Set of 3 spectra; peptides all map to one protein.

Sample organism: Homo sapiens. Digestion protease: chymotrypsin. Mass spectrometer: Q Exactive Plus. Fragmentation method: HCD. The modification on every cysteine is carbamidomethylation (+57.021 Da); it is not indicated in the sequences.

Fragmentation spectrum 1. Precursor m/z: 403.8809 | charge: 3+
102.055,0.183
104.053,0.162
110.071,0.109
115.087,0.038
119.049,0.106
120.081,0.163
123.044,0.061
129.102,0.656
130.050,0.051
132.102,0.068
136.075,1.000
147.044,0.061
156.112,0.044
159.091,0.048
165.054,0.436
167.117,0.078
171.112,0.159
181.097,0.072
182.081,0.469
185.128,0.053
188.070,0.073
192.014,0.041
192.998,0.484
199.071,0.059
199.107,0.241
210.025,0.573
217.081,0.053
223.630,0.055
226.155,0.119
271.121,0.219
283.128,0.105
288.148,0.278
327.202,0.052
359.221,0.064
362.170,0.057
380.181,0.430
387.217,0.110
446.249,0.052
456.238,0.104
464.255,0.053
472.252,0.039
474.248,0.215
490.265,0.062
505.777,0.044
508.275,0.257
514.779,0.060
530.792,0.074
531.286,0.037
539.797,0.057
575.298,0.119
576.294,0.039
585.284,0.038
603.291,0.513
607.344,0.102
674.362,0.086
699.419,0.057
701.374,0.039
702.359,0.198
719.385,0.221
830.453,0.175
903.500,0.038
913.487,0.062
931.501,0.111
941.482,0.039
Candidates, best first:
- MRVSEVKPTY, probability 99%
Marked peaks:
102.055	Imm-E
104.053	Imm-M
136.075	Imm-Y
171.112	PT-CO internal
181.097	PT-H2O internal
182.081	y(1)
199.071	SE-H2O internal
199.107	PT internal
217.081	SE internal
226.155	KP internal
271.121	b(2)-NH3
283.128	y(2)
288.148	b(2)
327.202	KPT internal
359.221	a(3)
362.170	y(3)-H2O
380.181	y(3)
387.217	b(3)
456.238	b(4)-H2O
464.255	b(8)^2+
472.252	RVSE internal
474.248	b(4)
490.265	y(4)-H2O
505.777	b(9)-H2O^2+
508.275	y(4)
514.779	b(9)^2+
530.792	y(9)-H2O^2+
531.286	y(9)-NH3^2+
539.797	y(9)^2+
575.298	a(5)
585.284	b(5)-H2O
603.291	b(5)
607.344	y(5)
674.362	a(6)
702.359	b(6)
830.453	b(7)

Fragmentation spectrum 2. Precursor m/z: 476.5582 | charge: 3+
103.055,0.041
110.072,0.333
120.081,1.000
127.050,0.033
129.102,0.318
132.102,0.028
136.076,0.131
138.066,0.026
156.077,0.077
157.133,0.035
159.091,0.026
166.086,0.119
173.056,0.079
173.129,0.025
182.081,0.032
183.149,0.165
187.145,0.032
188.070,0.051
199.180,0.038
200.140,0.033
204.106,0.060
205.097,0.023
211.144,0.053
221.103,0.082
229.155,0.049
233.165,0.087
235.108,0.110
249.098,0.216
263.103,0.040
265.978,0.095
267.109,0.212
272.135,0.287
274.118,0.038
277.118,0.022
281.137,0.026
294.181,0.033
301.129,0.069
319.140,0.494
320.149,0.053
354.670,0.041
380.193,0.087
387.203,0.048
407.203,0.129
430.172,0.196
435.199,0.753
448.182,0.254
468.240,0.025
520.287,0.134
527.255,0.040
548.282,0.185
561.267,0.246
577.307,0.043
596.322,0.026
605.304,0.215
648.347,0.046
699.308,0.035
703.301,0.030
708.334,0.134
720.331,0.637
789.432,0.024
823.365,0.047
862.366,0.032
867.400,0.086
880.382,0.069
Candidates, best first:
- RDYLGDFIEHY, probability 99%
Marked peaks:
110.072	Imm-H
120.081	Imm-F
136.076	Imm-Y
173.056	GD internal
182.081	y(1)
235.108	DF-CO internal
249.098	EH-H2O internal
263.103	DF internal
267.109	EH internal
272.135	b(2)
281.137	y(4)^2+
301.129	y(2)-H2O
319.140	y(2)
354.670	y(5)^2+
380.193	IEH internal
407.203	a(3)
430.172	y(3)-H2O
435.199	b(3)
448.182	y(3)
520.287	a(4)
548.282	b(4)
561.267	y(4)
577.307	a(5)
605.304	b(5)
703.301	b(6)-NH3
708.334	y(5)
720.331	b(6)
823.365	y(6)
862.366	y(7)-H2O
867.400	b(7)
880.382	y(7)

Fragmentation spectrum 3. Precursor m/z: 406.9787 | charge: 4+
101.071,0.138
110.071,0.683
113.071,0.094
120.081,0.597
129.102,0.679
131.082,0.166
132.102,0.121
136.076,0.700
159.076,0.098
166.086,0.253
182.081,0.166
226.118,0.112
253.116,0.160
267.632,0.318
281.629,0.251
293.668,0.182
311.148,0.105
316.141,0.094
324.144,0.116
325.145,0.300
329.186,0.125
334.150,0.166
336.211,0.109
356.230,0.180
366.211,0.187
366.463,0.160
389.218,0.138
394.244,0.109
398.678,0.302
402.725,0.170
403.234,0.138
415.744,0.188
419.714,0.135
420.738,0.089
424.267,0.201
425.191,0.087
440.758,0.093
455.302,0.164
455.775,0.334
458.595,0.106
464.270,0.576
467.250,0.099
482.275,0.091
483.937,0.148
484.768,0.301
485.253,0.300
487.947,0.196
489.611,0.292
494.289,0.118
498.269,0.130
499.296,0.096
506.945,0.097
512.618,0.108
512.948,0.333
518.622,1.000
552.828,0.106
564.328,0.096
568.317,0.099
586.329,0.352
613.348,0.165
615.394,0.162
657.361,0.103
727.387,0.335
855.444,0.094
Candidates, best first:
- ASKRVDIQNKRFY, probability 99%
Marked peaks:
101.071	Imm-Q
120.081	Imm-F
131.082	a(2)
136.076	Imm-Y
159.076	b(2)
182.081	y(1)
329.186	b(6)^2+
389.218	y(12)^4+
402.725	parent-NH3^4+
419.714	y(6)-NH3^2+
484.768	y(7)^2+
485.253	y(3)
489.611	y(11)^3+
498.269	b(9)-NH3^2+
499.296	KRVD internal
518.622	y(12)^3+
613.348	y(4)
657.361	b(6)
727.387	y(5)
855.444	y(6)

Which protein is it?
Transcriptional activator protein Pur-alpha (PURA, Q00577).

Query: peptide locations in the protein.
ASKRVDIQNKRFY (62-74), RDYLGDFIEHY (111-121), MRVSEVKPTY (244-253).

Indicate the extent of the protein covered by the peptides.
11% of the protein: 34 of 322 residues.